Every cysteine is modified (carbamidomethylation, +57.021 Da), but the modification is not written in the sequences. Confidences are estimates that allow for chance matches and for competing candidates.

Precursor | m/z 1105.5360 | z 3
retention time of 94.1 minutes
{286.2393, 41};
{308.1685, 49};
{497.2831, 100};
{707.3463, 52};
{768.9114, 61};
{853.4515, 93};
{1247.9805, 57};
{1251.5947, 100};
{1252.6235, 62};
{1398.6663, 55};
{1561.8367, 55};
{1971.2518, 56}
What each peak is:
497.2831: y4
853.4515: y8
1251.5947: y11
1398.6663: y12
308.1685: b3
Best candidate: GLHNLCAYCTHILSLYFPWDGAEVPPQR
Chance of being right: 0.60
Alternatives: nothing close
Measured neutral mass: 3313.586 Da

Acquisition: The sample was obtained from Homo sapiens. Sample conditions: strain: SGBS; material: differentiating adipocytes (cells); treatment: adipogenic differentiation; extract: acetyl-lysine immunoaffinity enriched peptides. The proteins were cleaved with trypsin. The peptides were measured on Q Exactive HF.